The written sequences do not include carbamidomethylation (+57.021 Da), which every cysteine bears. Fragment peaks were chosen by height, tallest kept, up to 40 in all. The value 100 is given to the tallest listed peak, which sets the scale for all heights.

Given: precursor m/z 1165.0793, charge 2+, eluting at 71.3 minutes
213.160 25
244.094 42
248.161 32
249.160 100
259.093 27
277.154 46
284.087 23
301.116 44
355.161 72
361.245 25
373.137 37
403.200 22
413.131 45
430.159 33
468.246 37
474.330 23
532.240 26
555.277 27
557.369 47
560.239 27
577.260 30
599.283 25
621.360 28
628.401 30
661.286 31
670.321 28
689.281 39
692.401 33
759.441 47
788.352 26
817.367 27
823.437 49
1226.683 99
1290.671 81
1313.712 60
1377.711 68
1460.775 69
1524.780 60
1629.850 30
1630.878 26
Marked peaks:
| m/z | ion |
|---|---|
| 248.161 | y2 +TK |
| 361.245 | y3 +L |
| 474.330 | y4 +L |
| 621.360 | y5 +M[Oxidation] |
| 692.401 | y6 +A |
| 823.437 | y7 +M |
| 1290.671 | y11 |
| 1377.711 | y12 +S |
| 1524.780 | y13 +F |
| 277.154 | b2 +YL |
| 577.260 | b5 +GNE |
| 557.369 | y5-CH4SO |
| 628.401 | y6-CH4SO |
| 759.441 | y7-CH4SO |
| 1226.683 | y11-CH4SO |
| 1313.712 | y12-CH4SO |
| 1460.775 | y13-CH4SO |
| 560.239 | b5-NH3 |
| 689.281 | b6-NH3 |
| 788.352 | b7-NH3 |
| 249.160 | a2 |
| 244.094 | int. NE |
| 259.093 | int. EE |
| 301.116 | int. GNE |
| 355.161 | int. PEQ |
| 373.137 | int. NEE |
| 430.159 | int. GNEE |
| 468.246 | int. PEQI |
| 599.283 | int. PEQIM |
| 670.321 | int. PEQIMA |
Candidate sequences:
#1 YLGNEEVFSPEQIMAM[Oxidation]LLTK (confident)
Molecular formula: C104H165N23O33S2 | Calculated monoisotopic mass: 2328.1382 Da | Error: +2.5 ppm | Share of listed intensity explained: 83% | Bonds covered: 11 of 19 | Neutral mass: 2328.144 Da | Order not shown by the fragments: Y1-L2, G3-E5, E6-V7, P10-I13, T19-K20

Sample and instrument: The sample: organism: Meandrina meandrites; material: coral nubbin (tissue with skeleton). enzyme=trypsin. MS/MS acquired on Orbitrap Fusion Lumos.